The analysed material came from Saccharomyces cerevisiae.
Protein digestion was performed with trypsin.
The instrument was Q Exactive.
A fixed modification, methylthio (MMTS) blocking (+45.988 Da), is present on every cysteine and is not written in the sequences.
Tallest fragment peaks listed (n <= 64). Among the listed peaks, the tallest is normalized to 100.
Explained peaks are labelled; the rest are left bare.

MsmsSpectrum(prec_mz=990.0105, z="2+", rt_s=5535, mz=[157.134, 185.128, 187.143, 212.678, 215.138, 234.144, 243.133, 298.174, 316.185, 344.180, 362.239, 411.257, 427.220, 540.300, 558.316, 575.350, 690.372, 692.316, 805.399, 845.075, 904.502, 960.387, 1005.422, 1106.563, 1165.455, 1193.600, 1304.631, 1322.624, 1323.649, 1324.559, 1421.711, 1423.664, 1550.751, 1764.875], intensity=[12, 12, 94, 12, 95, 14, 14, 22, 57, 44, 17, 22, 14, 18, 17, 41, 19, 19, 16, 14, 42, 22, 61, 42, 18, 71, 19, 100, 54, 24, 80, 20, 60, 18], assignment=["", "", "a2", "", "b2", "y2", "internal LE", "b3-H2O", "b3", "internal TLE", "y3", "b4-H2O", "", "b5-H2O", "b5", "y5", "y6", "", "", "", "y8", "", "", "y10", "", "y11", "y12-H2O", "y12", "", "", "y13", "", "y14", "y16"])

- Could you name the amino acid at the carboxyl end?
  The residue is lysine (K).

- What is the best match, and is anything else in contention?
  #1 TITLEVESSDTIDNVKSK 0.99

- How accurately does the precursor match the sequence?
  The computed m/z is 990.0126; the error is therefore -2.1 ppm.

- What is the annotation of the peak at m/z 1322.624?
  The ion at m/z 1322.624 is y12, corresponding to the last 12 residues (ESSDTIDNVKSK), charge 1+.

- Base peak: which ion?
  The signal at m/z 1322.624 is annotated y12: the last 12 residues (ESSDTIDNVKSK), charge 1+.